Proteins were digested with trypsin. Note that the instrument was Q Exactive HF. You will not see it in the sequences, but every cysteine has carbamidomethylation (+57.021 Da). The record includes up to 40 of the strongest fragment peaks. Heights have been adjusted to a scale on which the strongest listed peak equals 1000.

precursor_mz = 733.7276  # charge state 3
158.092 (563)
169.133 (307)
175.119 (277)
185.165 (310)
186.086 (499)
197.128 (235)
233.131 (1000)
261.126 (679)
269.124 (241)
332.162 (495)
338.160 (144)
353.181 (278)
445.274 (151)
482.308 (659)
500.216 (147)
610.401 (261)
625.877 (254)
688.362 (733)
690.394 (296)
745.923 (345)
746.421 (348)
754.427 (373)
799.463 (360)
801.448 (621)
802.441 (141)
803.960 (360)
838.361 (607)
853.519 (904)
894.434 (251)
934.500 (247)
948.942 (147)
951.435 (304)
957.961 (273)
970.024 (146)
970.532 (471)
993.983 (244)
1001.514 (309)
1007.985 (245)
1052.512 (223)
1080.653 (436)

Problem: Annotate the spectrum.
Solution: y1+ +R 175.119 | y4+ +PLP 482.308 | y5+ +K 610.401 | y8+ +GSV 853.519 | y10+ +NI 1080.653 | y12++ +GI 625.877 | y13++ +E 690.394 | y14++ +Q 754.427 | y15++ +V 803.960 | y17++ +NM[+15.9949] 934.500 | y18++ +A 970.024 | b2+ +M[+15.9949]L 261.126 | b3+ +A 332.162 | y1-NH3+ 158.092 | y14-NH3++ 745.923 | b2-CH4SO+ 197.128 | a2+ 233.131 | internal AN 186.086 | y14-NH3++ isotope 746.421

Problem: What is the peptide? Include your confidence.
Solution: M[+15.9949]LANM[+15.9949]VQEGINIGSVKPLPR
How sure: confident, 99%

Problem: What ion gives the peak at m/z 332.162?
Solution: The identity of the m/z 332.162 peak is b3+: the first 3 residues (MLA), charge 1+.

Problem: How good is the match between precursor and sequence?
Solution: We calculate m/z 733.7257, so the error is +2.6 ppm.